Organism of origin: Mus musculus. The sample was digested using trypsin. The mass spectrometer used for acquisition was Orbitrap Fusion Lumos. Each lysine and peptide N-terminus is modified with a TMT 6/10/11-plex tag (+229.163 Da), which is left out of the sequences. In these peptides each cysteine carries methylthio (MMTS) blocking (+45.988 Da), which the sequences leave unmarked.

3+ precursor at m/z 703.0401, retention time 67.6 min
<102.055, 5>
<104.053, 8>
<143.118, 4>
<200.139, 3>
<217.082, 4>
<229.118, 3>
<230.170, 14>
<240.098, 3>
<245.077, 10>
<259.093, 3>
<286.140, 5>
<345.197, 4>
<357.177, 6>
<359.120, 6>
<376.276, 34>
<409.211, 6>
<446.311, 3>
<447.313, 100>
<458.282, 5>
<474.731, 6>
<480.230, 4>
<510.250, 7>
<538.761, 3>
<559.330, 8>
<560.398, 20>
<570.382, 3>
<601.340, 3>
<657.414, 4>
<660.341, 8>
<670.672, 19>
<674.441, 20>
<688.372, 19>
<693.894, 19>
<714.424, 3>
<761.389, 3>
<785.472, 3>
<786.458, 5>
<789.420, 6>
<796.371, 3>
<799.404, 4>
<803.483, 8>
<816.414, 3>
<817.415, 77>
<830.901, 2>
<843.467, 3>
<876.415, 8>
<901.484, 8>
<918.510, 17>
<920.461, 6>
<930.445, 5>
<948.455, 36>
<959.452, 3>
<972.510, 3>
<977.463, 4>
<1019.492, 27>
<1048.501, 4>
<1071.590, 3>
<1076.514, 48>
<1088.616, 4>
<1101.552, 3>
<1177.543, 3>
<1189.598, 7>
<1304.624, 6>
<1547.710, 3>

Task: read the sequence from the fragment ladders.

The neutral mass calculated from the precursor m/z 703.0401 and charge 3+ is 2106.098 Da.

y ladder (C-terminus first), start = water + proton (19.018):
y1 376.276: +357.258 = K(+229.16)
y2 447.313: +71.037 = A
y3 560.398: +113.085 = L/I
y4 674.441: +114.043 = N
y5 803.483: +129.042 = E
y6 918.510: +115.027 = D
y8 1088.616: +170.106 = possibly A + V, or G + L/I
Going from the last y ion to the whole peptide (MH+): 1018.49 = unidentified residues

For the b series, read from the N-terminus and start from a proton (1.007):
b1 345.197: +344.190 = possibly D, after taking off the terminal +229.16
b2 458.282: +113.085 = L/I
b3 559.330: +101.048 = T
b4 688.372: +129.042 = E
b5 817.415: +129.043 = E
b6 948.455: +131.040 = M
b7 1019.492: +71.037 = A
b8 1076.514: +57.022 = G
b9 1189.598: +113.084 = L/I
b10 1304.624: +115.026 = D
b12 1547.710: +243.086 = possibly D + Q, or E + N, or G + W
From the last b ion to the whole peptide (MH+, less water): 541.39 = unidentified residues

Combined: [gap 344.190]LTEEMAGLDENLAK. These steps give only the mass of each gap. Each L may be isoleucine.

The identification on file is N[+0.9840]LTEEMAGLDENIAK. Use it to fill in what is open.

The gap of 344.190 is [+229.1629]-N[+0.9840], calculated 344.190.
Its calculated mass is 2106.092 Da, and the precursor gives 2106.098.

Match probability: 0.99
Matched peaks: y1 = 376.276, y2 = 447.313, y3 = 560.398, y4 = 674.441, y5 = 803.483, y6 = 918.510, y8 = 1088.616, b1 = 345.197, b2 = 458.282, b3 = 559.330, b4 = 688.372, b5 = 817.415, b6 = 948.455, b7 = 1019.492, b8 = 1076.514, b9 = 1189.598, b10 = 1304.624, b12 = 1547.710, y4-NH3 = 657.414, y5-H2O = 785.472, y5-NH3 = 786.458, y6-NH3 = 901.484, y8-NH3 = 1071.590, y13-H2O^2 = 816.414, b5-H2O = 799.404, b6-H2O = 930.445, a5 = 789.420, a6 = 920.461, internal DE-CO = 217.082, internal LD = 229.118, internal DE = 245.077, internal EE = 259.093, internal GLD = 286.140, internal ENI = 357.177, internal DEN = 359.120, E immonium = 102.055, M immonium = 104.053, cleaved tag = 230.170